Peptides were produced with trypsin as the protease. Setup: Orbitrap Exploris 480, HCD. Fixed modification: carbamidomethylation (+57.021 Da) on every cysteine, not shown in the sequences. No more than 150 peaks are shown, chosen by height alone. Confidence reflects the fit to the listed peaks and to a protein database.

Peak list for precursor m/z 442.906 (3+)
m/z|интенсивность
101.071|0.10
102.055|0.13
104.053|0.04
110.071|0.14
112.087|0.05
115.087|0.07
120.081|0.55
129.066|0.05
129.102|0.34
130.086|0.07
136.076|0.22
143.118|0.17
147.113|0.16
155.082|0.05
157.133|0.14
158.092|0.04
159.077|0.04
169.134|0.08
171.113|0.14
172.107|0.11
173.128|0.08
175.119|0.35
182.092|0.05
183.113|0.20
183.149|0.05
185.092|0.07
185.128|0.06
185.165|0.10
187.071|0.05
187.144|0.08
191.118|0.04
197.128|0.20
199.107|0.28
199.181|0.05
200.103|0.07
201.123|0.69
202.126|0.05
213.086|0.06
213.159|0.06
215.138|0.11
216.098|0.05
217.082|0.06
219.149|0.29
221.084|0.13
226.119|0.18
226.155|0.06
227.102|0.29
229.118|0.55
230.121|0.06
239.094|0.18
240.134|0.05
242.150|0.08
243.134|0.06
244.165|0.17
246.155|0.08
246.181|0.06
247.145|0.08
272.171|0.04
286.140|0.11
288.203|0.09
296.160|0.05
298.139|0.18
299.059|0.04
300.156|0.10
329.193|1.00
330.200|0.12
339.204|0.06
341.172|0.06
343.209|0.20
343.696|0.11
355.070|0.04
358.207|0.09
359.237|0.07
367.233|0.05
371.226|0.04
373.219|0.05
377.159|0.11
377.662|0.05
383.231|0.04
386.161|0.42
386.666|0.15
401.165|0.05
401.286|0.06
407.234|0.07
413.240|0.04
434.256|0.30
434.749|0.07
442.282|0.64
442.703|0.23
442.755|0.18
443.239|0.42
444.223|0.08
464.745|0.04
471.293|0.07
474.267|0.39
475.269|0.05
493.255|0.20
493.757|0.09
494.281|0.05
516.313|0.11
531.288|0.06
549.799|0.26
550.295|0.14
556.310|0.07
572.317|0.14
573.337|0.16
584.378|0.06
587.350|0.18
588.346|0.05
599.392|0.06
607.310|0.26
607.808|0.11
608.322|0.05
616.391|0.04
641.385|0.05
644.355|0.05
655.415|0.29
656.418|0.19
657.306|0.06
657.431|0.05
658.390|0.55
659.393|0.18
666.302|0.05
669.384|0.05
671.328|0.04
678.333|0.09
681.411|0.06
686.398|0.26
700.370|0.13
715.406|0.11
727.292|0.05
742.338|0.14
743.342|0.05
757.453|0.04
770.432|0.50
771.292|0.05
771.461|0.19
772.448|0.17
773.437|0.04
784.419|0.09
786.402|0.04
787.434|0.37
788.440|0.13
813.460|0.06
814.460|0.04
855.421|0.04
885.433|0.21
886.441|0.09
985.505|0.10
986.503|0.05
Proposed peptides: {"LDIGDLQKDPGR": 0.99}
Elemental formula: C56H95N17O20
Share of listed intensity explained: 23%
Measured neutral mass: 1325.696 Da
Stretches of unproven order: K8-D9, P10-G11
Fragment matches: 329.193: y3 | 201.123: a2 | 229.118: b2 | 175.119: y1 | 607.310: y11++ | 549.799: y10++ | 493.255: y9++ | 572.317: y5 | 700.370: y6 | 330.200: y3 isotope | 607.808: y11++ isotope | 286.140: internal-DIG | 985.505: y9 | 101.071: immonium Q | 493.757: y9++ isotope | 407.234: y7++ | 813.460: y7 | 230.121: b2 isotope | 202.126: a2 isotope | 986.503: y9 isotope | 401.165: internal-DIGD | 112.087: immonium R-NH3 | 814.460: y7 isotope | 158.092: y1-NH3 | 464.745: y8++